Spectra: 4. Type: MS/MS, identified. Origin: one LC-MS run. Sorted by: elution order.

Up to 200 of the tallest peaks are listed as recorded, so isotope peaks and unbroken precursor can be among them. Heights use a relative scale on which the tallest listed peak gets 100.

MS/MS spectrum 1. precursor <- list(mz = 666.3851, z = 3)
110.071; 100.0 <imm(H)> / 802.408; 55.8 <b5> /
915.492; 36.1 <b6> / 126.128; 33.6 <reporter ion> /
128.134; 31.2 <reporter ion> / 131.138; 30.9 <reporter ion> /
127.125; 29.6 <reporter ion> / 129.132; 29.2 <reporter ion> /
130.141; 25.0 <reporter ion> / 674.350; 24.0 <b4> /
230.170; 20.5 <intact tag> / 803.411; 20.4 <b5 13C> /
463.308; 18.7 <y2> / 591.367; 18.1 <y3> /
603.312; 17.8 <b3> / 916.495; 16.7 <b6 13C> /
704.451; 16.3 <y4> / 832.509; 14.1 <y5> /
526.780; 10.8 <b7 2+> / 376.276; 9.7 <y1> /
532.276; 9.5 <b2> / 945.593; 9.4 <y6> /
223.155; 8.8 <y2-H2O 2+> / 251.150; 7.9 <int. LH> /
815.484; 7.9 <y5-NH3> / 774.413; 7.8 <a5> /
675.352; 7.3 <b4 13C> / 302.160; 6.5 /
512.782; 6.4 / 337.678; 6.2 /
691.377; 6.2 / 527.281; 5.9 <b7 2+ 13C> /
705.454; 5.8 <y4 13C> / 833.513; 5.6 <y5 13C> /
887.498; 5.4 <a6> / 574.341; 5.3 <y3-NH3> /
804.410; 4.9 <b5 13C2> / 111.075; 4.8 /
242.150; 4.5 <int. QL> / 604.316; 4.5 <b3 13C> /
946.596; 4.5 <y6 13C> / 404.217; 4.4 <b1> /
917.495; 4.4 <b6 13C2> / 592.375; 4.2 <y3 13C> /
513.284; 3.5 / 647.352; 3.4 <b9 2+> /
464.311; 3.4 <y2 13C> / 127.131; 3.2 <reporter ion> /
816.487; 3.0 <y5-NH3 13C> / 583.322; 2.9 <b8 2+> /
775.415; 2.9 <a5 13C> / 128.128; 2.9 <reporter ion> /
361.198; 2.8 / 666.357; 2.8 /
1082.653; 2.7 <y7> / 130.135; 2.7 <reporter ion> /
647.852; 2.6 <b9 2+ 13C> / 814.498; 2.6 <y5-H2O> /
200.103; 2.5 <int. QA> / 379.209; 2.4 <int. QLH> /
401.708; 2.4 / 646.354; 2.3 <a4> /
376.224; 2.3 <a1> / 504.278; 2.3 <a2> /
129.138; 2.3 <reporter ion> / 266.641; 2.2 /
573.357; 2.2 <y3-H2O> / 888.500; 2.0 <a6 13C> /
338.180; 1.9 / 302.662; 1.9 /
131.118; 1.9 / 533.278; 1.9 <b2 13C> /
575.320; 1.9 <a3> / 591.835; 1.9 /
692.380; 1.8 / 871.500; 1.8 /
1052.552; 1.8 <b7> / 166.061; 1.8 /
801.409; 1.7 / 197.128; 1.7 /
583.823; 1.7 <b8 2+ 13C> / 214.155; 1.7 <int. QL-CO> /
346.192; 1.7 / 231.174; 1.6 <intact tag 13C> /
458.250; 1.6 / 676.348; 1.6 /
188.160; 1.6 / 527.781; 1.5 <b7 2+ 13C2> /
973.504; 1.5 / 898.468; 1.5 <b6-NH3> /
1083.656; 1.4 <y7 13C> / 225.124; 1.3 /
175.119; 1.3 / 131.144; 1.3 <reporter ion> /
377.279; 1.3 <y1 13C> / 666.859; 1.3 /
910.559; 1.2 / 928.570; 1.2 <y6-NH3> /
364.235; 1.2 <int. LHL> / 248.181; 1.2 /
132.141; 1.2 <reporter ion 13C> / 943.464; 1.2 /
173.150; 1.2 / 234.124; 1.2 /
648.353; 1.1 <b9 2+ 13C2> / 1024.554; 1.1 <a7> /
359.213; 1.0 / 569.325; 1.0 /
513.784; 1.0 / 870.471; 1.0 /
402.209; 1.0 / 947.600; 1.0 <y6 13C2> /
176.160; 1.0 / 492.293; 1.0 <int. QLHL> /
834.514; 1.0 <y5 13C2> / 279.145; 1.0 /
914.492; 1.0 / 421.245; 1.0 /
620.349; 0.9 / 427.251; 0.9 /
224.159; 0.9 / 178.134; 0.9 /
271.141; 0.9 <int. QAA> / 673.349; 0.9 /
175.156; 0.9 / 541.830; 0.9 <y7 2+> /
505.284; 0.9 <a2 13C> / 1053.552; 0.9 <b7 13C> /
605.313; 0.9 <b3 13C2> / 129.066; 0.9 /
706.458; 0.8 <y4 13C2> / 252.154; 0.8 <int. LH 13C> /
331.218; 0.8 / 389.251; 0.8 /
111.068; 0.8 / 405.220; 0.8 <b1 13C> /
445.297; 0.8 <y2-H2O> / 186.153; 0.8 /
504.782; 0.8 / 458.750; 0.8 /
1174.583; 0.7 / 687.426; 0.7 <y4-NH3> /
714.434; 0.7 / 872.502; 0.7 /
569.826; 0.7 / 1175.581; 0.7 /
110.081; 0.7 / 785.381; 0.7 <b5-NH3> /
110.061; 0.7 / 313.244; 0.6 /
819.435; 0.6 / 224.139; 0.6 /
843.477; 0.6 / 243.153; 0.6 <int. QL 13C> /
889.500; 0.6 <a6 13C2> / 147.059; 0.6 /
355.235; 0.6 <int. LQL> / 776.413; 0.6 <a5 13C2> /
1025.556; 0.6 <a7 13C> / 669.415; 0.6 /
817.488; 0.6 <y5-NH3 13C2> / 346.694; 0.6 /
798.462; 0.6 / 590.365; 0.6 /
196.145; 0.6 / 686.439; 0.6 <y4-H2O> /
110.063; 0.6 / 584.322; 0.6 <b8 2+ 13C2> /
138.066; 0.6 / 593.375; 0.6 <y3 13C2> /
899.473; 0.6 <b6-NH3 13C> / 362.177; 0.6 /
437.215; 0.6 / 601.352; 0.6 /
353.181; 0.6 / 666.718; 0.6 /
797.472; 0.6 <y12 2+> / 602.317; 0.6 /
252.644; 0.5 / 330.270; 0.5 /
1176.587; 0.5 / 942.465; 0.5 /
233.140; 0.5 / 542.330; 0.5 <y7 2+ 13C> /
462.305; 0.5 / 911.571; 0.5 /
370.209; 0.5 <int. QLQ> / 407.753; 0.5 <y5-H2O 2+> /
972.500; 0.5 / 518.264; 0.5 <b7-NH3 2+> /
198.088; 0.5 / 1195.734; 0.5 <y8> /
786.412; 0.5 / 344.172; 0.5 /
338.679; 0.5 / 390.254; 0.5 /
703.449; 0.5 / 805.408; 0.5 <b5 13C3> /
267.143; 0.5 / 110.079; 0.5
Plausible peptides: {"[+229.1629]-C[+71.0371]QAAQLHLQLQSK[+229.1629]": 0.90}

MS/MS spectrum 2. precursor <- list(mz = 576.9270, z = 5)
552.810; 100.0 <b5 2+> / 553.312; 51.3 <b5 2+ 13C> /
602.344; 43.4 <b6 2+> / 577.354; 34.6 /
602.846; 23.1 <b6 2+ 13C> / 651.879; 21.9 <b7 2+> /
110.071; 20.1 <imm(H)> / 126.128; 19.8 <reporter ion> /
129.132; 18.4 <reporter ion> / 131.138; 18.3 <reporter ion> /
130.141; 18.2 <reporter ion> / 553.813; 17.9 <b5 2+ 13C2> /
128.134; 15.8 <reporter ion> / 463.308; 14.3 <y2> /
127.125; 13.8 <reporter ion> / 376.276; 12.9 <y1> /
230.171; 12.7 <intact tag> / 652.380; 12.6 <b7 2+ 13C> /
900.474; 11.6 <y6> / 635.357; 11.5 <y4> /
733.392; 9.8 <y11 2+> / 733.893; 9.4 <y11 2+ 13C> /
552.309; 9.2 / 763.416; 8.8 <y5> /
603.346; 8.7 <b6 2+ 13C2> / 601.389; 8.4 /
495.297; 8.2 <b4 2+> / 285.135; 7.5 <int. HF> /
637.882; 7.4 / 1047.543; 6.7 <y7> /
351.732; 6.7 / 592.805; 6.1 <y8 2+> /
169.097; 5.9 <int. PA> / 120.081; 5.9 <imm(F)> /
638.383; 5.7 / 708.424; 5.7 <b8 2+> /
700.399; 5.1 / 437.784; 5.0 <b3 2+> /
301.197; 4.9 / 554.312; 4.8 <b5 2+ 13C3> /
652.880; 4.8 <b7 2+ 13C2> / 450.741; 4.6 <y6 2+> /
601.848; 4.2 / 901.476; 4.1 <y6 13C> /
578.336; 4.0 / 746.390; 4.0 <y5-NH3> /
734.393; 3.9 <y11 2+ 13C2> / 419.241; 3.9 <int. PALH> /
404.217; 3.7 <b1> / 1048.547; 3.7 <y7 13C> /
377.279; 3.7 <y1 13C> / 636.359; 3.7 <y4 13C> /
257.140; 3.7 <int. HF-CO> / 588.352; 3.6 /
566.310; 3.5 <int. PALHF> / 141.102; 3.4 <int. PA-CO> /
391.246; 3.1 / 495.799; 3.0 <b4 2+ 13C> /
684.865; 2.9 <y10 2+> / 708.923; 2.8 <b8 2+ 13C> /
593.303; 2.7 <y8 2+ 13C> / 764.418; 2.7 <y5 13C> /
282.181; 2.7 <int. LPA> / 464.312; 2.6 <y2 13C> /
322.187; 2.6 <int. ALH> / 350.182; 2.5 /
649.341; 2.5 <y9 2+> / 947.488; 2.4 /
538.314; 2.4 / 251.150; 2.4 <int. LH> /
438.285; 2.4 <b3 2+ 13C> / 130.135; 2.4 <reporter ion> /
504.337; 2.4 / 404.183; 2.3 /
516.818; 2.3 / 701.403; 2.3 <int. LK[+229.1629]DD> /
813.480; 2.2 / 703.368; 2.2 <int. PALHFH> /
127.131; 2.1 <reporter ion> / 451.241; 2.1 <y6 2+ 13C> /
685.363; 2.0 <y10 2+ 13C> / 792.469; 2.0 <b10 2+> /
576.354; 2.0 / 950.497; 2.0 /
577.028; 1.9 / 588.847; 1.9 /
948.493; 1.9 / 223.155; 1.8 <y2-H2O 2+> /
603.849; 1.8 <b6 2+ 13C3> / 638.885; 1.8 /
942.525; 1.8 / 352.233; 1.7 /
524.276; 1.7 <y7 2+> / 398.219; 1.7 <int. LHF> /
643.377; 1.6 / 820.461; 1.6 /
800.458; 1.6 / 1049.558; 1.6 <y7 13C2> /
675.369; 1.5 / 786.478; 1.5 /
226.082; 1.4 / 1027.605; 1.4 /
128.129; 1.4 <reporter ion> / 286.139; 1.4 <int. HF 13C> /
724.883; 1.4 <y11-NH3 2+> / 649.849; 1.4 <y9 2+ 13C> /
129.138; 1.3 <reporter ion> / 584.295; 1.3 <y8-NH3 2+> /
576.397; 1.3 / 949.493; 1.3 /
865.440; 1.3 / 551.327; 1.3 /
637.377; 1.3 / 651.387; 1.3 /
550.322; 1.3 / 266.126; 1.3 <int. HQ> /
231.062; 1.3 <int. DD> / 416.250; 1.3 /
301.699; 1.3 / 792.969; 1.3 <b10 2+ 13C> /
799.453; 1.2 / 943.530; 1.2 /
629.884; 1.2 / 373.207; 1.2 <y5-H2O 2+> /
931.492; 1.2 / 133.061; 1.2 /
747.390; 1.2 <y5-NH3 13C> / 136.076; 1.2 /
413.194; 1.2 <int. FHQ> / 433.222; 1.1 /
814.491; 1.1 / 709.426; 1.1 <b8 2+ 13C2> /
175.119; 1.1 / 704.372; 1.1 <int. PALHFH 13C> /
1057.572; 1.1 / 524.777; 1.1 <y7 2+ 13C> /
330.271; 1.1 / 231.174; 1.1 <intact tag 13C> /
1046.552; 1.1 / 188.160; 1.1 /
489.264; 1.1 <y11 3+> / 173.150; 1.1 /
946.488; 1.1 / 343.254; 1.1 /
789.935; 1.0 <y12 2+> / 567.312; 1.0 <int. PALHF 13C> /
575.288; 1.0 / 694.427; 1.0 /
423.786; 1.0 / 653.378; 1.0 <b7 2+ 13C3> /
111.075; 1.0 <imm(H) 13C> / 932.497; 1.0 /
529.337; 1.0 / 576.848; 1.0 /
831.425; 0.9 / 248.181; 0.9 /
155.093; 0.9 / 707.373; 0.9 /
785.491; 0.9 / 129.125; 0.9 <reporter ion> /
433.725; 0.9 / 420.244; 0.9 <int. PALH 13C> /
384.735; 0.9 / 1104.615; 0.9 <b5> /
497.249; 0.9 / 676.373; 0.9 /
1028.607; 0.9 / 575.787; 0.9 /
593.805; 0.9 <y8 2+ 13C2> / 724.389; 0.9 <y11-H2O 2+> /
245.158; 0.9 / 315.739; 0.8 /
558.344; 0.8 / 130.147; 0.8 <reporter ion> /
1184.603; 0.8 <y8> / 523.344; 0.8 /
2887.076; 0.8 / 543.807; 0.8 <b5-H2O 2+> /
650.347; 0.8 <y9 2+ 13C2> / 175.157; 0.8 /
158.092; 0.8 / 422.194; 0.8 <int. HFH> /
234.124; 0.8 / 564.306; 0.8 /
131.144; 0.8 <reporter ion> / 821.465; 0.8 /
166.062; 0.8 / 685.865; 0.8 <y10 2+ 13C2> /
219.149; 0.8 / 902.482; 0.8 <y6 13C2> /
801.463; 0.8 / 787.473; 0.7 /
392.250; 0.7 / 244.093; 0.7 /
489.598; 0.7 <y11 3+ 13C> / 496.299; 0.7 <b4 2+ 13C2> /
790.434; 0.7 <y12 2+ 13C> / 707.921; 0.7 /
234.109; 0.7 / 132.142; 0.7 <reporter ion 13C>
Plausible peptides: {"[+229.1629]-C[+71.0371]LK[+229.1629]DDVVLPALHFHQGDSK[+229.1629]": 0.90}

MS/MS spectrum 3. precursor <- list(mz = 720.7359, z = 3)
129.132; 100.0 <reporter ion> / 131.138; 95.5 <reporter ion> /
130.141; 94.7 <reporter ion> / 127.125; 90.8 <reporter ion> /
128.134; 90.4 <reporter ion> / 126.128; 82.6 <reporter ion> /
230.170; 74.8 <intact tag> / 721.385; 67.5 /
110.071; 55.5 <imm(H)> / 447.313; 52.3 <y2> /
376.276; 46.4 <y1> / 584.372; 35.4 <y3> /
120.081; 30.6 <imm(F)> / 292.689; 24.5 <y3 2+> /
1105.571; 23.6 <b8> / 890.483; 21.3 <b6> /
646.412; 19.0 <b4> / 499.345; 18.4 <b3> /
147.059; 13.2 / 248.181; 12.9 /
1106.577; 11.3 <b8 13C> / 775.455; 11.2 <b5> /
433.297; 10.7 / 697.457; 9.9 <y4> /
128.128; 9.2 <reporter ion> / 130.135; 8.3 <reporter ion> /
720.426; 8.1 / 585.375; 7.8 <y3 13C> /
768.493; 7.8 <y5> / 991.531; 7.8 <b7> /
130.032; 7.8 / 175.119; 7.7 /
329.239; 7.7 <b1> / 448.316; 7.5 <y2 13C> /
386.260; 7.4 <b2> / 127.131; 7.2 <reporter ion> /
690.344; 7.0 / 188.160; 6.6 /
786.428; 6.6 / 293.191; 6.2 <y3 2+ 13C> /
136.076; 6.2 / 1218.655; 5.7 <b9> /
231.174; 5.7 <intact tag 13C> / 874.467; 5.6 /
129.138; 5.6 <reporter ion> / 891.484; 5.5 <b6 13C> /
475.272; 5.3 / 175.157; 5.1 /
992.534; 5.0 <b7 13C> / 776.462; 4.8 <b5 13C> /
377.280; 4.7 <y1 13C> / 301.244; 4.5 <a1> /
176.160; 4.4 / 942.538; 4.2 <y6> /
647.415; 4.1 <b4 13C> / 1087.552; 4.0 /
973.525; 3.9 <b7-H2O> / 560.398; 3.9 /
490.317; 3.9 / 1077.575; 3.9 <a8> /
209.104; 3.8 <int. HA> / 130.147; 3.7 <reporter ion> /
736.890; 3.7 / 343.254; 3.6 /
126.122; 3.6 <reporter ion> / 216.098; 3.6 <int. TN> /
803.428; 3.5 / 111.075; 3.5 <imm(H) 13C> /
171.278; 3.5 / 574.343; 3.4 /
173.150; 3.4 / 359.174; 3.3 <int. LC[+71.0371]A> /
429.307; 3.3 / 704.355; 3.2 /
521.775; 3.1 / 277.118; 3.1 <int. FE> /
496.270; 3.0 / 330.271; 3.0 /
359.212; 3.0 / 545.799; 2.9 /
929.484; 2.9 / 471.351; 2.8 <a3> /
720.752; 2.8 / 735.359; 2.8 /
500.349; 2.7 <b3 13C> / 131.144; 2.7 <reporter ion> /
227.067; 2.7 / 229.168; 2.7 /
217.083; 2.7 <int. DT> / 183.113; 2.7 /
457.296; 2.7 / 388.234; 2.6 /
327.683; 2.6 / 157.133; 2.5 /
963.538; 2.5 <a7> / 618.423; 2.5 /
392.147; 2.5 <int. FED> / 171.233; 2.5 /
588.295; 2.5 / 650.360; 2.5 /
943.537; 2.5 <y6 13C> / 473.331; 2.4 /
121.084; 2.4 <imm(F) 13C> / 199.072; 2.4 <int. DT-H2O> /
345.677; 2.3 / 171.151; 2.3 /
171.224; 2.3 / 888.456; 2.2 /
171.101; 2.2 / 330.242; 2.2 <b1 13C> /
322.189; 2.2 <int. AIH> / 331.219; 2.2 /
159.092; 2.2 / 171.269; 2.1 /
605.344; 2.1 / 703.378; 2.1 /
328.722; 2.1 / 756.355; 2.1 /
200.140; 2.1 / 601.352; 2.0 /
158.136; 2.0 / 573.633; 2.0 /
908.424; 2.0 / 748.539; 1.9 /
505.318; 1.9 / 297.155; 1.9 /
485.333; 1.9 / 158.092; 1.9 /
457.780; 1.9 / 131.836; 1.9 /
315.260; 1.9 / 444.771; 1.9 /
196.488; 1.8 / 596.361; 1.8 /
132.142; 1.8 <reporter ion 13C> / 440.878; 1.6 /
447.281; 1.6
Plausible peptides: {"[+229.1629]-VGLFEDTNLC[+71.0371]AIHAK[+229.1629]": 0.90}

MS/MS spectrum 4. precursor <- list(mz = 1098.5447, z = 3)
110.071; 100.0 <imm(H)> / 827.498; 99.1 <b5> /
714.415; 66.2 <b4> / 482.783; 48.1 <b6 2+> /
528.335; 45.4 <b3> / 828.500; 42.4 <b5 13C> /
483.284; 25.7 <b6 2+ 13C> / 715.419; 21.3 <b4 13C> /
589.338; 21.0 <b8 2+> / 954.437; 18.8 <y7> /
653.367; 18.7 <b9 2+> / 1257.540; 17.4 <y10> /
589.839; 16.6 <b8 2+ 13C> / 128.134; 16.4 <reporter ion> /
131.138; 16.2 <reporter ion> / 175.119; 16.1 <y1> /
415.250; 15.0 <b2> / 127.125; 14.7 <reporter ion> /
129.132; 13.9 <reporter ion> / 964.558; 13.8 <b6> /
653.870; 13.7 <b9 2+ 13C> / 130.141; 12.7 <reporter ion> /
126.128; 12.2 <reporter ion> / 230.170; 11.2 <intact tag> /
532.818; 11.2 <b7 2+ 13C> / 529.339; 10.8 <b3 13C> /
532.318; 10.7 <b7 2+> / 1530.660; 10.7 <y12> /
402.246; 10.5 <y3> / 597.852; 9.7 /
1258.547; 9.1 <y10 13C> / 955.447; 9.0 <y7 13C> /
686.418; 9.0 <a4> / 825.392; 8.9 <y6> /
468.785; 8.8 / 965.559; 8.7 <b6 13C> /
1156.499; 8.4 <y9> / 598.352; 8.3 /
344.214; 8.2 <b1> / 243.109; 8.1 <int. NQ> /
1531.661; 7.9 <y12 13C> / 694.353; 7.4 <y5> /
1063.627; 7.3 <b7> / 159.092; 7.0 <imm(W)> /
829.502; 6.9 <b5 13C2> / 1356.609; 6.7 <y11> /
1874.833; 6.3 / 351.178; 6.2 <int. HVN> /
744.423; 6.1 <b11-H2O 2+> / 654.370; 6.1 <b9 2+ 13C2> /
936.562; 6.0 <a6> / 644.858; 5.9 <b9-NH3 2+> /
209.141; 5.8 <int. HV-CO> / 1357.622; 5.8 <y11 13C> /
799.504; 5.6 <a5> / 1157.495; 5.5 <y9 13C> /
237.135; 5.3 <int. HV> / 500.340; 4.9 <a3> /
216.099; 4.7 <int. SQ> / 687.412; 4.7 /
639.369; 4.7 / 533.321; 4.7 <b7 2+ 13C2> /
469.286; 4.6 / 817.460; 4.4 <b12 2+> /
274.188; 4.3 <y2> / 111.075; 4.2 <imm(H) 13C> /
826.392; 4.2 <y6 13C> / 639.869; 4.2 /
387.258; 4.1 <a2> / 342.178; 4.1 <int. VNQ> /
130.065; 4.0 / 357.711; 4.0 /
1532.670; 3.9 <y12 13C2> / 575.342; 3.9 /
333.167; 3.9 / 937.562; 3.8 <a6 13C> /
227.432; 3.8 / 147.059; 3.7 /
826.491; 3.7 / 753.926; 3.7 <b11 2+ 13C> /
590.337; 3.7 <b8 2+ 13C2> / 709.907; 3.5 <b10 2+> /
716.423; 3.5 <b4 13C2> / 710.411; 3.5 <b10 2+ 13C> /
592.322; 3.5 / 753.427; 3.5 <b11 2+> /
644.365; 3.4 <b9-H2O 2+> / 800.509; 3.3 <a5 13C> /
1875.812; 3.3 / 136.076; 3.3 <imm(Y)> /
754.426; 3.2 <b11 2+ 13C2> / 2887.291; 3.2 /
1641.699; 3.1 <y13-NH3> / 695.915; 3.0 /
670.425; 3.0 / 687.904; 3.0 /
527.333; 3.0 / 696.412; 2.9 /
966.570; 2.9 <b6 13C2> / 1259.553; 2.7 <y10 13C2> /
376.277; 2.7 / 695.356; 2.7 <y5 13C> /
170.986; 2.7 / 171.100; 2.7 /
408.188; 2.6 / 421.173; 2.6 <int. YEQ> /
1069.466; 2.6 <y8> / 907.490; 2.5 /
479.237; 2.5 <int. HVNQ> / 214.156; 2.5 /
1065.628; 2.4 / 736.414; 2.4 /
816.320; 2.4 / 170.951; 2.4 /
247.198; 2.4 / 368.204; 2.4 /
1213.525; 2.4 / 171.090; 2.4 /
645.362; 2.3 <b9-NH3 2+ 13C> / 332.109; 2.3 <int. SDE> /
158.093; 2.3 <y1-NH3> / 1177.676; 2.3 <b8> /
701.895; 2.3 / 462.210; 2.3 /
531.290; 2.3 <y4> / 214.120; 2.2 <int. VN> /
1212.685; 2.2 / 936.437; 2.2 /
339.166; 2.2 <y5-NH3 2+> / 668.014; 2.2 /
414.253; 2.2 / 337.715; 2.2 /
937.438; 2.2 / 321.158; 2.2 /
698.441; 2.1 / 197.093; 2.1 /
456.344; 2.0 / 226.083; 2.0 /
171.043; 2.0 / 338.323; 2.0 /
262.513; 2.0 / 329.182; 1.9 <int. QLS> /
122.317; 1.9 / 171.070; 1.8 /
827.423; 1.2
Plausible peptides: {"[+229.1629]-NALWLHVNQLSQQC[+71.0371]VTSDEMYEQVR via the M+2 peak": 0.90}

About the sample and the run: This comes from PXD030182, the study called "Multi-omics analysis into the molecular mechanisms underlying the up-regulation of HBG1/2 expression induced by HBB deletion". The sample analysed here came from Homo sapiens. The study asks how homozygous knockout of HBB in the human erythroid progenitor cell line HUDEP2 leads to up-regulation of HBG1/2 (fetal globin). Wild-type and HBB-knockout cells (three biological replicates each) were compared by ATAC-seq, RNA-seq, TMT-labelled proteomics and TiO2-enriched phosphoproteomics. The sample: strain: HUDEP2; material: cells; mixed conditions: wild type and HBB knockout. The digesting enzyme was trypsin. Fragmentation: HCD; instrument: LTQ Orbitrap.